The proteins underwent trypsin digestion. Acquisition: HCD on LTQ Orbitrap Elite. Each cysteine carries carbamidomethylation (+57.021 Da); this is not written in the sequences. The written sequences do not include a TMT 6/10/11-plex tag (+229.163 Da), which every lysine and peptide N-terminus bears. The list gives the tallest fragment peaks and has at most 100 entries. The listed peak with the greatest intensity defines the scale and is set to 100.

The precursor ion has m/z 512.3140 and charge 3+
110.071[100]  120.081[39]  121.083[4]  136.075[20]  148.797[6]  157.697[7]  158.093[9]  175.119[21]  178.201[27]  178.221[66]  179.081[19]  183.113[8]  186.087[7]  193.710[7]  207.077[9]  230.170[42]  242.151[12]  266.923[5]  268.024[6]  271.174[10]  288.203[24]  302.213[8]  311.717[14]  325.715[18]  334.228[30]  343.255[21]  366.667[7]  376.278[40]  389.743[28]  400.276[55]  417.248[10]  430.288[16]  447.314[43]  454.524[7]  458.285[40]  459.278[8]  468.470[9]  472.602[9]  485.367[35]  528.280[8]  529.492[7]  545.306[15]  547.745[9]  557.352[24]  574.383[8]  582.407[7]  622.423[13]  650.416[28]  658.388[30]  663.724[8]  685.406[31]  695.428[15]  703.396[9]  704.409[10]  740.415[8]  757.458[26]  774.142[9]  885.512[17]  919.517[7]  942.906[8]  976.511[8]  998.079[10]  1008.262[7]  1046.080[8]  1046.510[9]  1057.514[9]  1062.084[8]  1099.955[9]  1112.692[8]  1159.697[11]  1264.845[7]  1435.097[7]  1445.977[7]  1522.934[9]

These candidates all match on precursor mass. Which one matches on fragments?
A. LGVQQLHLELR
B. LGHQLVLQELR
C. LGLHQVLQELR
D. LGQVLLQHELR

LGLHQVLQELR, candidate C.

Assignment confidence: almost certain, 99%
Explained peaks: {"110.071": "immonium H", "158.093": "y1-NH3", "175.119": "y1", "230.170": "tag ion", "271.174": "y2-NH3", "288.203": "y2", "325.715": "b4²⁺", "343.255": "b1", "389.743": "b5²⁺", "400.276": "b2", "417.248": "y3", "485.367": "a3", "528.280": "y4-NH3", "545.306": "y4", "622.423": "a4", "650.416": "b4", "658.388": "y5", "757.458": "y6", "885.512": "y7"}